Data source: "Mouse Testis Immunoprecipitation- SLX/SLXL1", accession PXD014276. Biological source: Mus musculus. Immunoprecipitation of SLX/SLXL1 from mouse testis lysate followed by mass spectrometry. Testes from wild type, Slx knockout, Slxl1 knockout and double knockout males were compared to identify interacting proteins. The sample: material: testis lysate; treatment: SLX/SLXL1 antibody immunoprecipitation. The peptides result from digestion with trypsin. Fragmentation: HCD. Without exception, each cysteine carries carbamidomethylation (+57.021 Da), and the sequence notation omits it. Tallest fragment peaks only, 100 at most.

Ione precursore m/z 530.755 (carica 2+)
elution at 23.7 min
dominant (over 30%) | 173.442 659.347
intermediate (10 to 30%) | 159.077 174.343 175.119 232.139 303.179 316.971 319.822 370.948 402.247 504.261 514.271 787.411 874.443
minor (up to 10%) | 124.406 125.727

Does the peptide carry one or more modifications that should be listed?
None.

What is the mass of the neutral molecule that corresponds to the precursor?
In daltons, 1059.495, from (m/z − 1.00728) × 2.

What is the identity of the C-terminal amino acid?
R, that is, arginine.

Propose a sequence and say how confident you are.
GESQQEVQR (confidence 0.99)

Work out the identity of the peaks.
y5 = 659.347, y7 = 874.443, y6 = 787.411, y3 = 402.247, y4-NH3 = 514.271, a2 = 159.077, y2 = 303.179, y1 = 175.119